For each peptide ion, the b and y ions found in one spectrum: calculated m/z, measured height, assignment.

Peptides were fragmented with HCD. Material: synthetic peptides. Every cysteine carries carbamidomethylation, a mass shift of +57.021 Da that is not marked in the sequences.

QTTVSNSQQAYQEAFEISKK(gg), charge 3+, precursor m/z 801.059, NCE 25
1427.717:16 "y11"
1356.679:26 "y10"
1193.616:23 "y9"
1086.532:48 "y18(2+)"
1065.557:39 "y8"
1045.491:15 "b10"
1036.008:18 "y17(2+)"
986.474:100 "y16(2+)"
942.958:33 "y15(2+)"
936.515:46 "y7"
885.936:23 "y14(2+)"
865.478:56 "y6"
778.391:13 "y12(2+)"
718.409:32 "y5"
714.362:10 "y11(2+)"
678.843:17 "y10(2+)"
597.312:8 "y9(2+)"
589.367:28 "y4"
476.283:35 "y3"
331.161:8 "b3"
230.114:15 "b2"

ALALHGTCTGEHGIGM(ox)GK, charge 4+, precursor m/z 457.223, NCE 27
901.420:2 "y9"
729.317:12 "y14(2+)"
715.356:4 "y7"
660.787:33 "y13(2+)"
632.276:4 "y12(2+)"
585.615:28 "y17(3+)"
581.753:6 "y11(2+)"
578.297:11 "y6"
556.264:5 "b11(2+)"
547.921:100 "y16(3+)"
524.242:14 "y15(3+)"
521.275:2 "y5"
501.737:5 "y10(2+)"
486.547:74 "y14(3+)"
451.213:3 "y9(2+)"
408.191:4 "y4"
358.181:9 "y7(2+)"
204.134:3 "y2"
185.128:20 "b2"

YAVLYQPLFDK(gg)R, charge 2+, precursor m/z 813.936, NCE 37
1392.763:3 "y10"
1293.695:18 "y9"
1180.611:39 "y8"
1017.548:21 "y7"
889.489:100 "y6"
792.436:6 "y5"
679.352:7 "y4"
532.284:5 "y3"
447.260:5 "b4"
417.257:53 "y2"
334.176:34 "b3"
235.108:68 "b2"
175.119:10 "y1"

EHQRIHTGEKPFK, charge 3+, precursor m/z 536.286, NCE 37
1088.523:25 "b9"
806.441:39 "y7"
801.411:14 "b6"
705.393:17 "y6"
670.875:29 "y11(2+)"
664.353:22 "b5"
657.339:19 "b11(2+)"
608.813:13 "b10(2+)"
606.846:18 "y10(2+)"
551.268:18 "b4"
544.765:16 "b9(2+)"
519.329:19 "y4"
472.253:28 "y8(2+)"
401.209:13 "b6(2+)"
391.234:100 "y3"
294.181:39 "y2"
267.109:50 "b2"
147.113:84 "y1"

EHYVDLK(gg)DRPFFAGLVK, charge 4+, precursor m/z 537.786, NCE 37
878.513:8 "y8"
866.926:2 "b13(2+)"
810.449:5 "y13(2+)"
781.461:4 "y7"
757.873:3 "b11(2+)"
757.352:8 "b6"
752.935:4 "y12(2+)"
696.393:18 "y11(2+)"
644.267:34 "b5"
635.812:3 "b9(2+)"
634.392:13 "y6"
575.324:63 "y10(2+)"
529.241:13 "b4"
517.811:13 "y9(2+)"
487.324:42 "y5"
430.172:69 "b3"
416.287:39 "y4"
359.265:7 "y3"
267.109:100 "b2"
246.181:50 "y2"
244.166:4 "y5(2+)"
147.113:72 "y1"

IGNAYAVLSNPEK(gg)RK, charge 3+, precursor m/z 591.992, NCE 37
1418.775:5 "y11"
1255.712:27 "y10"
1184.675:32 "y9"
1085.606:72 "y8"
972.522:100 "y7"
885.490:34 "y6"
830.942:21 "y14(2+)"
814.431:6 "b14(2+)"
802.446:5 "b8"
771.447:90 "y5"
745.410:10 "y12(2+)"
709.891:23 "y11(2+)"
674.394:4 "y4"
628.359:35 "y10(2+)"
592.841:18 "y9(2+)"
545.352:20 "y3"
543.307:34 "y8(2+)"
486.765:15 "y7(2+)"
443.249:8 "y6(2+)"
386.227:17 "y5(2+)"
356.193:9 "b4"
303.214:6 "y2"
285.156:28 "b3"
171.113:30 "b2"
147.113:8 "y1"

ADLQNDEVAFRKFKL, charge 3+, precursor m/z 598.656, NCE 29
1366.748:3 "y11"
1252.705:3 "y10"
1137.678:4 "y9"
1008.635:6 "y8"
909.567:15 "y7"
861.962:18 "y14(2+)"
838.530:5 "y6"
804.449:39 "y13(2+)"
747.907:62 "y12(2+)"
683.878:100 "y11(2+)"
626.856:16 "y10(2+)"
569.343:16 "y9(2+)"
504.821:7 "y8(2+)"
455.287:6 "y7(2+)"
428.214:2 "b4"
407.265:4 "y3"
300.155:8 "b3"
260.197:13 "y2"
187.071:21 "b2"
132.102:3 "y1"

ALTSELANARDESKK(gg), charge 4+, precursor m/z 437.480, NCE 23
781.892:2 "y13(2+)"
731.368:28 "y12(2+)"
687.852:75 "y11(2+)"
623.331:65 "y10(2+)"
615.335:6 "b6"
605.325:1 "y4"
566.789:100 "y9(2+)"
559.292:3 "y14(3+)"
531.270:90 "y8(2+)"
521.597:52 "y13(3+)"
502.251:10 "b5"
487.915:10 "y12(3+)"
474.249:18 "y7(2+)"
458.904:1 "y11(3+)"
438.730:3 "y6(2+)"
415.890:6 "y10(3+)"
378.195:6 "y9(3+)"
373.208:1 "b4"
354.516:3 "y8(3+)"
286.176:6 "b3"
185.128:33 "b2"

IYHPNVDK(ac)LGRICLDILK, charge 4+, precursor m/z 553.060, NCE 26
1009.510:14 "b8"
967.038:3 "y16(2+)"
898.509:66 "y15(2+)"
839.405:10 "b7"
792.961:4 "y13(2+)"
743.427:51 "y12(2+)"
724.378:9 "b6"
699.382:74 "y17(3+)"
685.913:57 "y11(2+)"
645.028:17 "y16(3+)"
625.309:22 "b5"
600.860:93 "y10(2+)"
599.341:30 "y15(3+)"
544.318:100 "y9(2+)"
505.259:19 "b8(2+)"
495.953:3 "y12(3+)"
488.308:3 "y4"
457.611:8 "y11(3+)"
420.206:12 "b7(2+)"
414.214:20 "b3"
373.281:9 "y3"
313.158:8 "b5(2+)"
260.197:3 "y2"
147.113:12 "y1"

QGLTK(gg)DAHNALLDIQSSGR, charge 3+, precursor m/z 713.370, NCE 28
1173.622:26 "y11"
1059.579:27 "y10"
1005.522:20 "y18(2+)"
988.542:42 "y9"
977.011:16 "y17(2+)"
965.480:8 "b8"
920.469:49 "y16(2+)"
875.458:97 "y8"
869.945:28 "y15(2+)"
802.923:5 "b14(2+)"
762.374:100 "y7"
757.384:4 "b6"
748.876:22 "y14(2+)"
746.381:9 "b13(2+)"
691.363:22 "y13(2+)"
688.868:5 "b12(2+)"
655.844:12 "y12(2+)"
647.347:49 "y6"
632.326:8 "b11(2+)"
575.784:15 "b10(2+)"
540.265:3 "b9(2+)"
534.263:51 "y5"
483.244:10 "b8(2+)"
406.204:29 "y4"
319.172:7 "y3"
299.171:14 "b3"
232.140:3 "y2"
186.087:9 "b2"
175.119:17 "y1"